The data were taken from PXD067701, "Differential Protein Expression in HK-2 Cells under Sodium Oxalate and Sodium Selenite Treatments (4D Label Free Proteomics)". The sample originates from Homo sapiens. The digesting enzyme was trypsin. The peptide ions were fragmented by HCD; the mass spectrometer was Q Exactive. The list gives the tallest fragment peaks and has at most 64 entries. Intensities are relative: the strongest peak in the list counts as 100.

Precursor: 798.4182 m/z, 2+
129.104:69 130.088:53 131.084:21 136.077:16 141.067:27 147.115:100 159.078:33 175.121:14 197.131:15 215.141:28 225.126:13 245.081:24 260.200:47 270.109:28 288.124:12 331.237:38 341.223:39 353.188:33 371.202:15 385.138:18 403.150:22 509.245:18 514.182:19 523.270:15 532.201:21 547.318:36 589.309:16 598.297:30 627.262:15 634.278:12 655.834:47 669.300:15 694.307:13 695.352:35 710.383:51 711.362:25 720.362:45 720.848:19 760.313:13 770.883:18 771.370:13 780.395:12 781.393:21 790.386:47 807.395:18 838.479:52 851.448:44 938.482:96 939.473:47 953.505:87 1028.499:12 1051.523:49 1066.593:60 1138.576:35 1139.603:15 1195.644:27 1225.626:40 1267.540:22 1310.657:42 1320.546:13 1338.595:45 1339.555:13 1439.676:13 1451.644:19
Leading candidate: EIQSSISGVTAAYNR (prob. 99%)
Mods: none
Calculated monoisotopic mass: 1594.7951 Da
Bond coverage: 7 of 14
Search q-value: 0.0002
Measured neutral mass: 1594.822 Da
Annotated peaks:
136.08,immonium Y
175.12,y1
215.14,a2
225.13,b2-H2O
353.19,b3-H2O
371.20,b3
523.27,y4
695.35,y6
851.45,y8
938.48,y9
1138.58,y11
1225.63,y12